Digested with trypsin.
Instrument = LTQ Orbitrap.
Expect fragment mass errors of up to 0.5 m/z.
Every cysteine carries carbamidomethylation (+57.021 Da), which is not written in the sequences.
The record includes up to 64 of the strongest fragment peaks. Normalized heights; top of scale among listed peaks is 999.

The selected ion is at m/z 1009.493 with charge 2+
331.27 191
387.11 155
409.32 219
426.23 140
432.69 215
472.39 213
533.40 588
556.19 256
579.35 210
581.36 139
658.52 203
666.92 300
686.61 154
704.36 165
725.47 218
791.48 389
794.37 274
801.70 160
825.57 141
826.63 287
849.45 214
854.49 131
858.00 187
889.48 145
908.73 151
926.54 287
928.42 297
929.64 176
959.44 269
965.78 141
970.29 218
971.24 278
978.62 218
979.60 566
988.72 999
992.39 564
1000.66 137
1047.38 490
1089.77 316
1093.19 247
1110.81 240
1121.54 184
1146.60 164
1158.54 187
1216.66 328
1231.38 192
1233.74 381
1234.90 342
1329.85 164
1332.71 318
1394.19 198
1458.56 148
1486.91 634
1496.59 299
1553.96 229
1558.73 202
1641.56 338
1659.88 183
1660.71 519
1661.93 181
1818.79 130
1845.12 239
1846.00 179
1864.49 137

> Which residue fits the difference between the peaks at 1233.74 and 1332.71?
The residue matching the gap of 98.97 is valine (V), residue mass 99.07.

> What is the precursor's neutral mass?
2016.971 Da [(m/z − 1.00728) × 2].

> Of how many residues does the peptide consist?
Its length is 17 residues.

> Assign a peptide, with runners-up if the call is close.
TTRTPEVSGYTYEKTER
Estimated probability: 99%

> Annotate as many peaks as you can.
a3 = 331.27, y4 = 533.40, y11(2+) = 666.92, y6 = 825.57, b8-18 = 854.49, b15(2+) = 858.00, y15(2+) = 908.73, y7 = 926.54, p-18(2+) = 1000.66, y8 = 1089.77, y9 = 1146.60, y10-17 = 1216.66, y10 = 1233.74, y10 13C = 1234.90, y11 = 1332.71, y13 = 1558.73, y14 = 1659.88

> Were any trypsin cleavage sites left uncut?
The enzyme failed to cut after R3 and K14, giving a count of 2.

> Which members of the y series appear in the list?
y4, y6, y7, y8, y9, y10, y11, y13, y14 and y15.

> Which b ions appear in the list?
b15.